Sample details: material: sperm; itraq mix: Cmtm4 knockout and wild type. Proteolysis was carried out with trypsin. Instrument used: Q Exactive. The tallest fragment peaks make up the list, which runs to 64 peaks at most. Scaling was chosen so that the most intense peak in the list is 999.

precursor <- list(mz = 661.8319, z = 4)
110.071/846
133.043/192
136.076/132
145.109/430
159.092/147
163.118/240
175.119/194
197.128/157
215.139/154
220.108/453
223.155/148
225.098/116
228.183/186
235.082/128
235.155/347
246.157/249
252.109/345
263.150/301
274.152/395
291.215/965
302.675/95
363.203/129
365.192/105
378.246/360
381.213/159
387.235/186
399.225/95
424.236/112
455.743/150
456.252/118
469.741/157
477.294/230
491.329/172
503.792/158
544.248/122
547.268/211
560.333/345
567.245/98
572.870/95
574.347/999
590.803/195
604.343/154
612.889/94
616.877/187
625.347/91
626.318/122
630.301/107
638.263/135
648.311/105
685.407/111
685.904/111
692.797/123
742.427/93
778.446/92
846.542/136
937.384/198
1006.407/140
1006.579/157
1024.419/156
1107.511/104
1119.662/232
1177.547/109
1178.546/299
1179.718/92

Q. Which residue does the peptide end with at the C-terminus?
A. Lysine (K)

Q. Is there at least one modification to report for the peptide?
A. Yes, the peptide bears an iTRAQ 4-plex tag on the N-terminus, carbamidomethylation on C3, carbamidomethylation on C5, carbamidomethylation on C13, an iTRAQ 4-plex tag on K14 and an iTRAQ 4-plex tag on K17.

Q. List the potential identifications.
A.
1. [iTRAQ4plex]-EIC[Carbamidomethyl]TC[Carbamidomethyl]ESHNHILC[Carbamidomethyl]K[iTRAQ4plex]PWK[iTRAQ4plex] [0.99]

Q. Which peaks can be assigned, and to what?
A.
imm(H)	110.071
imm(C(cam))	133.043
cleaved tag	145.109
imm(W)	159.092
SH internal	225.098
a1	246.157
HN internal	252.109
b1	274.152
y1	291.215
NHI internal	365.192
b2	387.235
y2	477.294
y5^2	503.792
b3	547.268
y6^2	560.333
y3	574.347
y7^2	616.877
b4-18	630.301
b9^2	638.263
b4	648.311
y8^2	685.407
y8^2 iso1	685.904
y9^2	742.427
y4	846.542
b6	937.384
b7-18	1006.407
y5	1006.579
b7	1024.419
y6	1119.662
b16^2	1177.547

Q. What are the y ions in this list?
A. y1, y2, y3, y4, y5, y6, y7, y8 and y9.

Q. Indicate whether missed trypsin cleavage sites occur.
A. Missed sites: 0.